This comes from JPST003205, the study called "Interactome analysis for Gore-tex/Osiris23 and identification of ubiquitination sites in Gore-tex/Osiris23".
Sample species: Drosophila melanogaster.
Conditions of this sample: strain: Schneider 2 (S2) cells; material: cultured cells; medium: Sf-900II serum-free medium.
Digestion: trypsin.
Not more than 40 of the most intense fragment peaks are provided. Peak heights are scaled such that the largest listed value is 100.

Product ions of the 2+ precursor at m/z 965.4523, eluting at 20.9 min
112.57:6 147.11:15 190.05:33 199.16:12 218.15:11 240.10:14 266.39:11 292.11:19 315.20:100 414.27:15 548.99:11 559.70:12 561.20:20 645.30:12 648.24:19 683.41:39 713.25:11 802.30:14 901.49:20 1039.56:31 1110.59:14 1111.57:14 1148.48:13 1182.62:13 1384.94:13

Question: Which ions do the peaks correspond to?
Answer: 147.11 [y1] | 190.05 [b1] | 218.15 [y2] | 315.20 [y3] | 414.27 [y4] | 561.20 [b4] | 648.24 [b5] | 683.41 [y7] | 802.30 [b7-18] | 1039.56 [y11] | 1110.59 [y12]

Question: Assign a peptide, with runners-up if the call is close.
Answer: [Acetyl]-M[Oxidation]EQNSTAAGNANPATVPAK, 99%

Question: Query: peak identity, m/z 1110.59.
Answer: What appears at m/z 1110.59 is y12, namely the last 12 residues (AGNANPATVPAK), charge 1+.

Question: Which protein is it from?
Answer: RE19335p (CG17493, Q8SXJ8), residues 94 to 112; number of other genes with the same peptide: 1.

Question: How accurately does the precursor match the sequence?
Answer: theoretical_mz=965.4522; error=+0.1 ppm.

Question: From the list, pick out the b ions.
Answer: b1, b4 and b5.